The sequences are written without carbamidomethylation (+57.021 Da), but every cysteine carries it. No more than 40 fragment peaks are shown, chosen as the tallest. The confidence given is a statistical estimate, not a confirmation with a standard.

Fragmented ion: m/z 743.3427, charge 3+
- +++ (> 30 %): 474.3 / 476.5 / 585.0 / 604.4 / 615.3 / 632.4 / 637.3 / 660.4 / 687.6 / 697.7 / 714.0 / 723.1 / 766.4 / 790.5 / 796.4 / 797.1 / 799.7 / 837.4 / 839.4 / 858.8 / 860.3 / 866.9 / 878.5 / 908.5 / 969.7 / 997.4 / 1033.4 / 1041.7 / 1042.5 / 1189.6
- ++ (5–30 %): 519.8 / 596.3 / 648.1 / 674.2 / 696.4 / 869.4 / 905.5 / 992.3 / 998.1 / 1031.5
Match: GCDALNSSLECLAAEYPMVK
ID confidence: 90%
Modified residues: only the fixed ones
Chemical formula: C93H150N24O33S3
Calculated monoisotopic mass: 2226.9959 Da
Matched intensity: 32%
Cleavages seen: 9 of 19
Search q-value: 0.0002
From protein: Phosducin (Pdc, P20942)
Species: Rattus norvegicus
Observed mass: 2227.006 Da
Peak assignments: y4 (474.3), b11++ (604.4), y5 (637.3), b13++ (696.4), y6 (766.4), b15++ (796.4), y14++ (799.7), y7 (837.4), y8 (908.5), b18++ (992.3), b19++ (1041.7)

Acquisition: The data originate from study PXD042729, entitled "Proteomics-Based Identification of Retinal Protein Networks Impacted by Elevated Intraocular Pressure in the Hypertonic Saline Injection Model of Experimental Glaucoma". Organism: Rattus norvegicus. Recorded for this sample: strain: Brown Norway; material: retina. Proteins were proteolysed with trypsin. MS used: LTQ Orbitrap Velos. Fragment m/z values are accurate only to about 0.5.